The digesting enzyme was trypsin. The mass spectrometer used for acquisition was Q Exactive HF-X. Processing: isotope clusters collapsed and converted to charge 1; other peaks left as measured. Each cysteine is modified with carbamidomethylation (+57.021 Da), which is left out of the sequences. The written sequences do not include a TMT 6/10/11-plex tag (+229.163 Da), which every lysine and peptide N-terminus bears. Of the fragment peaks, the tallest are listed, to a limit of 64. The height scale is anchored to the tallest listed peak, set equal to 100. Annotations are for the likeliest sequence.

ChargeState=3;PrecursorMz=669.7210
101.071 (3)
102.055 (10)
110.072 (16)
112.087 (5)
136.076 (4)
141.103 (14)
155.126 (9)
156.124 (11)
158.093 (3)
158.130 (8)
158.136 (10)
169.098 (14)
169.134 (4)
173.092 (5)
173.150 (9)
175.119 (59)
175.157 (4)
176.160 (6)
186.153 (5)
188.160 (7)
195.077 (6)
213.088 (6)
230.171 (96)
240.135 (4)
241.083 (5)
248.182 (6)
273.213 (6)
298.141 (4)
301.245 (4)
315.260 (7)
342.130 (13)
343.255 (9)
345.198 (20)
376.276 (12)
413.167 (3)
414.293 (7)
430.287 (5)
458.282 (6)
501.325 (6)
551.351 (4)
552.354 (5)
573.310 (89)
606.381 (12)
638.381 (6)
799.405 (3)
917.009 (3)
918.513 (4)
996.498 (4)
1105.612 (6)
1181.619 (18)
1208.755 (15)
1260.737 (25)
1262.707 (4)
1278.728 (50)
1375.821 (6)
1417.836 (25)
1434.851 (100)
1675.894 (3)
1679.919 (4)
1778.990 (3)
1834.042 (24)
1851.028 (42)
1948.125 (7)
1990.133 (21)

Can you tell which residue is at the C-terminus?
R, arginine.

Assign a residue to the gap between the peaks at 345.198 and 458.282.
gap=113.084; residue=leucine or isoleucine (L/I); residue mass=113.084

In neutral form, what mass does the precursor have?
2006.141 Da, which is the difference m/z − 1.00728 multiplied by 3.

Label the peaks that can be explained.
175.119 (y(1) +R); 1208.755 (y(6)); 1434.851 (y(8) +PE); 345.198 (b(1) +D); 458.282 (b(2) +I); 573.310 (b(3) +D); 799.405 (b(5) +PE); 158.093 (y(1)-17); 1417.836 (y(8)-17); 430.287 (a(2)); 342.130 (internal-DPE); 102.055 (immonium E); 112.087 (immonium R-17); 230.171 (whole tag)

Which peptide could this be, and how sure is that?
DIDPEGKKFDR
Posterior probability: 0.98